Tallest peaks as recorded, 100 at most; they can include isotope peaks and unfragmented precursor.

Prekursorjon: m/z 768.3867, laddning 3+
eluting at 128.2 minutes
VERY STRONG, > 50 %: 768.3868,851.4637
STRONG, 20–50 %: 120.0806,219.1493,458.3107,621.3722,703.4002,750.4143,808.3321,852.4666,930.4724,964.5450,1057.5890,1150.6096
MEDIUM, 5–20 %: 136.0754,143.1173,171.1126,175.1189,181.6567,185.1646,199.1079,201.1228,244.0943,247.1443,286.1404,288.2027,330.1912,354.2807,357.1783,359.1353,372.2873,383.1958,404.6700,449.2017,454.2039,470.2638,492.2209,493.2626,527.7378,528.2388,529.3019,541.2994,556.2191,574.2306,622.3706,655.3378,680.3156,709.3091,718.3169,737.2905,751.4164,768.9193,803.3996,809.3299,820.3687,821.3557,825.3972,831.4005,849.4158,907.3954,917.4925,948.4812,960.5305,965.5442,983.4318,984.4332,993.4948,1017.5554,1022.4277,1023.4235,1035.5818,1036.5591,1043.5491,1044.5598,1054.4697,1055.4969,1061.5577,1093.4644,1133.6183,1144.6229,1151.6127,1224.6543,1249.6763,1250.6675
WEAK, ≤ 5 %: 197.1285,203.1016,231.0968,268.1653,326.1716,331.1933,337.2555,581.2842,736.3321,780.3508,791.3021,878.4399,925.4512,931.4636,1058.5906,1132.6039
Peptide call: FVPTC[Carbamidomethyl]SQYAVDALTEYGLLR
Confidence in the match: high
Also possible: none
Formula: C104H159N25O32S; Precursor error: +3.4 ppm; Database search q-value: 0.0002; Source protein: Putative membrane protein insertion efficiency factor (Rv3922c, P9WFL9); Protein positions: 44-63; Measured neutral mass: 2302.138 Da
Identified fragments:
- 120.08: imm F
- 136.08: imm Y
- 143.12: internal AV-CO
- 171.11: internal AV
- 175.12: y1+
- 197.13: internal VP
- 199.11: internal PT
- 203.10: internal TE-CO
- 219.15: a2+
- 231.10: internal TE
- 247.14: b2+
- 286.14: internal AVD
- 288.20: y2+
- 357.18: internal AVDA
- 359.14: internal PTC[Carbamidomethyl]
- 449.20: internal YAVD
- 458.31: y4+
- 574.23: internal PTC[Carbamidomethyl]SQ
- 621.37: y5+
- 622.37: y5+ 13C
- 737.29: internal PTC[Carbamidomethyl]SQY
- 750.41: y6+
- 751.42: y6+ 13C
- 768.39: p+++
- 820.37: b7+
- 851.46: y7+
- 852.47: y7+ 13C
- 964.55: y8+
- 965.54: y8+ 13C
- 983.43: b8+
- 984.43: b8+ 13C
- 1035.58: y9+
- 1054.47: b9+
- 1132.60: y10-H2O+
- 1150.61: y10+
- 1151.61: y10+ 13C
- 1249.68: y11+

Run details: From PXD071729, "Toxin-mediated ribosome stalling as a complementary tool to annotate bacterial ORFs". The sample under study is from Mycobacterium tuberculosis H37Rv. Digestion: trypsin. MS/MS acquired on Orbitrap Eclipse.